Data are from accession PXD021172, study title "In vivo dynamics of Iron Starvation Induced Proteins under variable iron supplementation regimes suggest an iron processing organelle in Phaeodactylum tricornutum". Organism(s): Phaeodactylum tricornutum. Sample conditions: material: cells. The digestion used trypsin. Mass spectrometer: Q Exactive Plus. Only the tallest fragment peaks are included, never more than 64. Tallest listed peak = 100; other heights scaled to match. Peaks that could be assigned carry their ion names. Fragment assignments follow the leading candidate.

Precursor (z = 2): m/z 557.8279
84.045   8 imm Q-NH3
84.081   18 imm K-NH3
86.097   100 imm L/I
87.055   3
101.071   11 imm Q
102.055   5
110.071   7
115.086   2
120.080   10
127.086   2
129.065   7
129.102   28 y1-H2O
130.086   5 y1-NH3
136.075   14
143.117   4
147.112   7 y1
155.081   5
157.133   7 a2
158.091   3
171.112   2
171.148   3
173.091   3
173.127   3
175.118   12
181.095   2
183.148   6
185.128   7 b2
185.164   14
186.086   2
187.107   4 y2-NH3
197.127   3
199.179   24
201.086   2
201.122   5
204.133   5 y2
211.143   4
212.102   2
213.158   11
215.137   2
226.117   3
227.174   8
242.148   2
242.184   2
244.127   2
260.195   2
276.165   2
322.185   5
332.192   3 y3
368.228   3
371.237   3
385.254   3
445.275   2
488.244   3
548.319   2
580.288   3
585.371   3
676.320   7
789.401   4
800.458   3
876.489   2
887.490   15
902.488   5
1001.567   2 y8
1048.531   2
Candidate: LAQWRKQGK
Reliability: possible
Other contenders: IAAETALLGAGK [unlikely]